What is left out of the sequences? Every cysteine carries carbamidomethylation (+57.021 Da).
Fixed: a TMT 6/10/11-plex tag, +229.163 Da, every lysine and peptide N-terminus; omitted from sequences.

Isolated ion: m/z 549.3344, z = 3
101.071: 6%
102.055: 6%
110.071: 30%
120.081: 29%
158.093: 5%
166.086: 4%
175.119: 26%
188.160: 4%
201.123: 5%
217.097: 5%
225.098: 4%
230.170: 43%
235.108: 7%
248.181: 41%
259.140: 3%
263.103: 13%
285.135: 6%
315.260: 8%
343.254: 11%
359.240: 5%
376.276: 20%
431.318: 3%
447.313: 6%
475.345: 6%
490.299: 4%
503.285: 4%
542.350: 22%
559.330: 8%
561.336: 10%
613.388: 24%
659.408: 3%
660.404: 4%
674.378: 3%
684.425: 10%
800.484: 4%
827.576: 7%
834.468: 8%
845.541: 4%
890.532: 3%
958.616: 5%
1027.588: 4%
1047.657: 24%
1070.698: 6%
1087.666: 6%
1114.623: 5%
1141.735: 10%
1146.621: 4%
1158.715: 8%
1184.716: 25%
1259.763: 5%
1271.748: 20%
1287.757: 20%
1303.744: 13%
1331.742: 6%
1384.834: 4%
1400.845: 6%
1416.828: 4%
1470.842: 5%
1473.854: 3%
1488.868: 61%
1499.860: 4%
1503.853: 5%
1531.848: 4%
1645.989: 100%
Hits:
#1 ISEIEKEIAR | confident
Precursor error: -0.1 ppm | Intensity explained: 35% | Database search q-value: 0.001 | Protein match: Developmentally-regulated GTP-binding protein 2 (DRG2, P55039) | Protein positions: 7-16 | Precursor neutral mass: 1644.981 Da | Stretches of unproven order: S2-E3, I4-E5
Assigned peaks:
101.071: 6% unknown
102.055: 6% Imm-E
110.071: 30% unknown
120.081: 29% unknown
158.093: 5% y_1-NH3
166.086: 4% unknown
175.119: 26% y_1
188.160: 4% unknown
201.123: 5% unknown
217.097: 5% unknown
225.098: 4% unknown
230.170: 43% cleaved tag
235.108: 7% unknown
248.181: 41% unknown
259.140: 3% unknown
263.103: 13% unknown
285.135: 6% unknown
315.260: 8% a_1
343.254: 11% b_1
359.240: 5% y_3
376.276: 20% unknown
431.318: 3% unknown
447.313: 6% unknown
475.345: 6% unknown
490.299: 4% unknown
503.285: 4% unknown
542.350: 22% unknown
559.330: 8% b_3
561.336: 10% unknown
613.388: 24% unknown
659.408: 3% unknown
660.404: 4% unknown
674.378: 3% unknown
684.425: 10% unknown
800.484: 4% unknown
827.576: 7% unknown
834.468: 8% unknown
845.541: 4% y_5
890.532: 3% unknown
958.616: 5% unknown
1027.588: 4% unknown
1047.657: 24% unknown
1070.698: 6% unknown
1087.666: 6% y_7
1114.623: 5% unknown
1141.735: 10% unknown
1146.621: 4% unknown
1158.715: 8% b_6
1184.716: 25% unknown
1259.763: 5% a_7
1271.748: 20% unknown
1287.757: 20% b_7
1303.744: 13% y_9
1331.742: 6% unknown
1384.834: 4% unknown
1400.845: 6% b_8
1416.828: 4% unknown
1470.842: 5% unknown
1473.854: 3% unknown
1488.868: 61% unknown
1499.860: 4% unknown
1503.853: 5% unknown
1531.848: 4% unknown
1645.989: 100% p

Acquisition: Derived from Homo sapiens. The sample: material: esophageal biopsy; multiplexed: Barrett's esophagus, paired adjacent normal and non-Barrett's control biopsies. Cleavage enzyme: trypsin. The spectra were recorded on Q Exactive HF-X. Charge deconvolution was applied to those fragments whose charge was readable.